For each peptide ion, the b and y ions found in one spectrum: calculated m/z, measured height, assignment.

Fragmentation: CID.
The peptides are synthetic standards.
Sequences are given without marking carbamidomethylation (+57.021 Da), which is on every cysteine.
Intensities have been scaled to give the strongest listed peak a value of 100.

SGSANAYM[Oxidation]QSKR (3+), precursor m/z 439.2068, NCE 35
1013.4833 1 [y8]
1013.3993 1 [b10]
899.4404 1 [y7]
828.4033 1 [y6]
665.3399 1 [y5]
651.2733 1 [b7]
614.7906 16 [y11++]
586.2798 100 [y10++]
571.2507 3 [b11++]
542.7639 56 [y9++]
518.3045 5 [y4]
507.2453 58 [y8++]
488.2100 2 [b6]
450.2238 27 [y7++]
417.1729 4 [b5]
414.7053 28 [y6++]
390.2459 2 [y3]
333.1736 6 [y5++]
303.2139 3 [y2]
303.1299 3 [b4]
259.6559 1 [y4++]
232.0928 4 [b3]
175.1190 1 [y1]
152.1106 1 [y2++]
145.0608 8 [b2]

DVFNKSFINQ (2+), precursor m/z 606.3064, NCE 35
1096.5786 1 [y9]
1065.5364 34 [b9]
997.5101 38 [y8]
951.4935 100 [b8]
850.4418 24 [y7]
838.4094 26 [b7]
736.3988 13 [y6]
691.3409 12 [b6]
608.3038 1 [y5]
604.3090 1 [b5]
548.7929 1 [y9++]
533.2719 10 [b9++]
521.2719 12 [y4]
499.2587 77 [y8++]
476.2504 14 [b8++]
476.2140 14 [b4]
374.2034 18 [y3]
368.7030 1 [y6++]
362.1711 7 [b3]
346.1741 1 [b6++]
261.1194 47 [y2]
215.1026 10 [b2]

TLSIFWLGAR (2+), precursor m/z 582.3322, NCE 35
1062.6095 1 [y9]
989.5455 2 [b9]
949.5254 30 [y8]
918.5084 1 [b8]
862.4934 5 [y7]
861.4869 1 [b7]
749.4093 100 [y6]
748.4028 3 [b6]
602.3409 15 [y5]
562.3235 10 [b5]
475.2664 12 [y8++]
431.7503 1 [y7++]
416.2616 9 [y4]
415.2551 8 [b4]
375.2083 1 [y6++]
303.1775 5 [y3]
302.1711 5 [b3]
246.1561 1 [y2]
215.1390 10 [b2]
175.1190 1 [y1]

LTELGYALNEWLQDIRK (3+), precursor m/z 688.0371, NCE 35
1403.7206 1 [b12]
1385.7535 1 [y11]
1314.7164 1 [y10]
1290.6365 1 [b11]
1201.6324 1 [y9]
1104.5571 1 [b10]
1087.5895 1 [y8]
975.5146 17 [b9]
958.5469 2 [y7]
958.4993 2 [b16++]
924.4861 100 [y15++]
861.4716 9 [b8]
859.9648 51 [y14++]
803.4229 57 [y13++]
774.9121 31 [y12++]
772.4676 2 [y6]
748.3876 1 [b7]
693.3804 4 [y11++]
677.3505 3 [b6]
659.3835 6 [y5]
657.8619 7 [y10++]
601.3198 8 [y9++]
544.2984 2 [y8++]
531.3250 1 [y4]
514.2871 3 [b5]
479.7771 1 [y7++]
457.2657 7 [b4]
416.2980 2 [y3]
386.7374 1 [y6++]
344.1816 7 [b3]
330.1954 1 [y5++]
303.2139 1 [y2]
266.1661 1 [y4++]
215.1390 4 [b2]

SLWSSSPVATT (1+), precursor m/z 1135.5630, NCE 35
1048.5310 1 [y10]
1016.5048 95 [b10]
935.4469 100 [y9]
915.4570 64 [b9]
844.4199 38 [b8]
749.3676 14 [y8]
745.3515 3 [b7]
662.3356 9 [y7]
648.2988 10 [b6]
575.3035 21 [y6]
561.2667 2 [b5]
488.2715 88 [y5]
474.2347 3 [b4]
391.2187 1 [y4]
387.2027 3 [b3]

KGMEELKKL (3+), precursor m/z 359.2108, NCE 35
816.4284 2 [b7]
759.4611 1 [y6]
688.3334 1 [b6]
630.4185 1 [y5]
575.2494 9 [b5]
501.3759 3 [y4]
474.2652 100 [y8++]
472.7653 6 [b8++]
446.2068 9 [b4]
445.7544 9 [y7++]
408.7178 1 [b7++]
388.2918 11 [y3]
380.2342 1 [y6++]
344.6703 1 [b6++]
317.1642 1 [b3]
315.7129 9 [y5++]
288.1283 1 [b5++]
260.1969 4 [y2]
251.1916 84 [y4++]
194.6496 1 [y3++]
186.1237 1 [b2]
159.0857 1 [b3++]
132.1019 3 [y1]

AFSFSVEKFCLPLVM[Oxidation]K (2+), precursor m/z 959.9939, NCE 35
1772.8750 5 [b15]
1700.8750 1 [y14]
1625.8396 46 [b14]
1613.8430 1 [y13]
1526.7712 21 [b13]
1466.7745 14 [y12]
1413.6871 4 [b12]
1379.7426 13 [y11]
1316.6344 100 [b11]
1280.6741 46 [y10]
1203.5503 25 [b10]
1151.6316 45 [y9]
1043.5197 36 [b9]
1023.5366 64 [y8]
924.4753 8 [y15++]
896.4512 28 [b8]
886.9412 5 [b15++]
876.4681 34 [y7]
850.9412 35 [y14++]
813.4235 13 [b14++]
807.4251 16 [y13++]
768.3563 13 [b7]
763.8892 8 [b13++]
733.8909 10 [y12++]
716.4375 21 [y6]
707.3472 7 [b12++]
690.3749 5 [y11++]
658.8208 5 [b11++]
639.3137 8 [b6]
603.3535 98 [y5]
602.2788 2 [b10++]
576.3194 5 [y9++]
540.2453 12 [b5]
522.2635 4 [b9++]
512.2719 1 [y8++]
506.3007 4 [y4]
453.2133 1 [b4]
393.2166 17 [y3]
306.1448 2 [b3]
294.1482 14 [y2]

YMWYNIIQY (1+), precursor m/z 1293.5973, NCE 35
1130.5339 1 [y8]
1112.5233 88 [b8]
999.4935 22 [y7]
984.4648 95 [b7]
871.3807 100 [b6]
813.4141 7 [y6]
758.2966 12 [b5]
650.3508 12 [y5]
644.2537 5 [b4]
536.3079 1 [y4]
481.1904 7 [b3]
423.2238 1 [y3]